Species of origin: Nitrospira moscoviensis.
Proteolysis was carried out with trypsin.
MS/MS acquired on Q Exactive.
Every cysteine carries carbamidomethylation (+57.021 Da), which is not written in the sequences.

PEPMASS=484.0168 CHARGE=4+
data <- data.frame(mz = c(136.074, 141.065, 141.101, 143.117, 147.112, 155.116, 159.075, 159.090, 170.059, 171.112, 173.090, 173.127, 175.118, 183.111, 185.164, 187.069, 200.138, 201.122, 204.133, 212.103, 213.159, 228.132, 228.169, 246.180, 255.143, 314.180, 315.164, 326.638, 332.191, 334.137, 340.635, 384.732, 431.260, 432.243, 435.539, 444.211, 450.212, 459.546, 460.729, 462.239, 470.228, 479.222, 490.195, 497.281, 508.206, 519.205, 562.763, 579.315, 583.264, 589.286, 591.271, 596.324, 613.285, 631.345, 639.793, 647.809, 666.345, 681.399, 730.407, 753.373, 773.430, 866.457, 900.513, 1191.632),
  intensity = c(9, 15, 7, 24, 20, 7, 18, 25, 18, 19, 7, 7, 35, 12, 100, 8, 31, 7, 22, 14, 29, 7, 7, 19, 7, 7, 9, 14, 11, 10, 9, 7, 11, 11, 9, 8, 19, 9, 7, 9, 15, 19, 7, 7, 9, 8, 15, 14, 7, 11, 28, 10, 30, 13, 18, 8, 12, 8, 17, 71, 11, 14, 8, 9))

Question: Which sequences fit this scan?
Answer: VAGTADVKPGHGIVAEVQGK
Conf.: confident

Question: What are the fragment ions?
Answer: 143.12: a2, 147.11: y1, 171.11: b2, 200.14: a3, 204.13: y2, 228.13: b3, 314.18: y3-H2O, 315.16: y3-NH3, 332.19: y3, 431.26: y4, 596.32: y12++, 631.35: y6, 730.41: y7, 900.51: y9, 1191.63: y12

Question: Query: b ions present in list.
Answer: b2 and b3.

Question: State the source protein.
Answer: Dioxygenase, ferredoxin subunit (NITMOv2_2064, A0A0K2GC00), residues 7 to 26.

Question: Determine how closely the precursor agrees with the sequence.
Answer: m/z calculated: 484.0180. Resulting error: -2.5 ppm.